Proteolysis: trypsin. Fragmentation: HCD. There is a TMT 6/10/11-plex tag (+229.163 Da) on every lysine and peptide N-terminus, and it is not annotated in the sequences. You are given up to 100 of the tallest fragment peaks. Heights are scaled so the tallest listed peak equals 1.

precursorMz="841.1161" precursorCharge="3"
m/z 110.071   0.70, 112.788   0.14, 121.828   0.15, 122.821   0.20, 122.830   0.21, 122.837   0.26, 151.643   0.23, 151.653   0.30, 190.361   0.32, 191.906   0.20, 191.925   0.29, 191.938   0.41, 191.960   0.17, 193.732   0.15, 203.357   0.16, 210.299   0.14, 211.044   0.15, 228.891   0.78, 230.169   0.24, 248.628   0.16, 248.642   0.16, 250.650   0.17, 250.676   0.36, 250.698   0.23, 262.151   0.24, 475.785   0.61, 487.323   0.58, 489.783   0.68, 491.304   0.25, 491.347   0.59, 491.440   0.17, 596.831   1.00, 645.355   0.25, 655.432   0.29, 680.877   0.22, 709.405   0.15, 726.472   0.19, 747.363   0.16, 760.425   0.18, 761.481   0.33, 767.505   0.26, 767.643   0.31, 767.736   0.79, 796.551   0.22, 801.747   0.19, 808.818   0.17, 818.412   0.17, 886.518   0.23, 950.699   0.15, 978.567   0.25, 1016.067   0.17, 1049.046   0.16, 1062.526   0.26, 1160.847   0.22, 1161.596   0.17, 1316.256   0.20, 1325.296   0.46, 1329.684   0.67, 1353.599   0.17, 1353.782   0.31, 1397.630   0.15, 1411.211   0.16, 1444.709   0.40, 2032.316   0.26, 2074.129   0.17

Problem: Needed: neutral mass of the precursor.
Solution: 2520.326 Da, where the mass equals 3 times (m/z − 1.00728).

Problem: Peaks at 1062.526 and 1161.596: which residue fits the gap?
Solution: The residue matching the gap of 99.070 is valine (V), residue mass 99.068.

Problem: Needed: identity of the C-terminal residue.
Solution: Arginine (R)

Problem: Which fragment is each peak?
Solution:
262.15 → y2
747.36 → y6
1062.53 → y9
1161.60 → y10
1329.68 → y12
1444.71 → y13
655.43 → b4
726.47 → b5
978.57 → b7
489.78 → b7^2+
596.83 → b9^2+
645.36 → b10^2+
680.88 → b11^2+
110.07 → imm(H)
230.17 → whole tag

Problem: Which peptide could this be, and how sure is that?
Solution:
1. ALLQADHVDPAVLMALEQDSR [high]

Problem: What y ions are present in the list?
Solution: y2, y6, y9, y10, y12 and y13.

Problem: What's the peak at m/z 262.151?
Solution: The signal at m/z 262.151 corresponds to y2, namely the last 2 residues (SR), charge 1+.

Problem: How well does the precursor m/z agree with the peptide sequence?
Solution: The computed m/z is 841.1142; the error is therefore +2.2 ppm.

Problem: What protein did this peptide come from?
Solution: Ribonuclease HII (rnhB, A0AAP8J1X0), residues 9 to 29.